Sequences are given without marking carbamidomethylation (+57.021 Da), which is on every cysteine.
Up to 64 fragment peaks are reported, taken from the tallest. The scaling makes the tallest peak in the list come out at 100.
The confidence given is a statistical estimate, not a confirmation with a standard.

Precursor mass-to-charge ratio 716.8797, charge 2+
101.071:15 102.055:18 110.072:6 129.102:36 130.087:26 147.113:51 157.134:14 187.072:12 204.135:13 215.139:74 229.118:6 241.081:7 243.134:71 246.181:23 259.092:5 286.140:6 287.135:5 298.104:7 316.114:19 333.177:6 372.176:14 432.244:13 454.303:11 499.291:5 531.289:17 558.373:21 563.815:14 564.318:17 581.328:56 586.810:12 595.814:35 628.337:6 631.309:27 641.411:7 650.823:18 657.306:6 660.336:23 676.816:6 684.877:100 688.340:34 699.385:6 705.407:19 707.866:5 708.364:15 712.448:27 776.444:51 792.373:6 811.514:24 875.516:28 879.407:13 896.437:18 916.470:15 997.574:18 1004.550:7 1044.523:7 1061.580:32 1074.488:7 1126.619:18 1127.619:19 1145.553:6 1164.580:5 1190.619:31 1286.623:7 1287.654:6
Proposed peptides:
* LEEGEVAM[+15.9949]GRVVK: 99%
Mods: oxidation on M8; Calculated monoisotopic mass: 1431.7392 Da; Matched intensity: 75%; From protein: Protein RRP5 homolog (PDCD11, Q14690); Position in protein: 1227-1239; Organism: Homo sapiens; Neutral mass: 1431.745 Da
Assigned peaks: 684.877 [precursor-CH4SO++] | 215.139 [a2] | 243.134 [b2] | 776.444 [y7] | 147.113 [y1] | 129.102 [y1-H2O] | 595.814 [y11++] | 1061.580 [y10] | 1190.619 [y11] | 875.516 [y8] | 712.448 [y7-CH4SO] | 130.087 [y1-NH3] | 811.514 [y8-CH4SO] | 246.181 [y2] | 660.336 [y12++] | 558.373 [y5] | 1127.619 [y11-CH4SO iso1] | 705.407 [y6] | 316.114 [int EEG] | 997.574 [y10-CH4SO] | 1126.619 [y11-CH4SO] | 102.055 [imm(E)] | 531.289 [y10++] | 564.318 [y11-CH4SO++ iso1] | 708.364 [precursor-NH3++] | 563.815 [y11-CH4SO++] | 372.176 [b3] | 586.810 [y11-H2O++] | 187.072 [int EG] | 1004.550 [y9] | 241.081 [int EE-H2O] | 298.104 [int EEG-H2O] | 641.411 [y6-CH4SO] | 229.118 [int EV] | 628.337 [y12-CH4SO++] | 657.306 [b6] | 286.140 [int GEV] | 499.291 [y10-CH4SO++] | 259.092 [int EE] | 707.866 [precursor-H2O++]

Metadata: This sample is of Homo sapiens origin. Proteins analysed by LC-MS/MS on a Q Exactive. Sample details: method: Q Exactive, LC-MS/MS. Enzyme: trypsin. The method of fragmentation was HCD.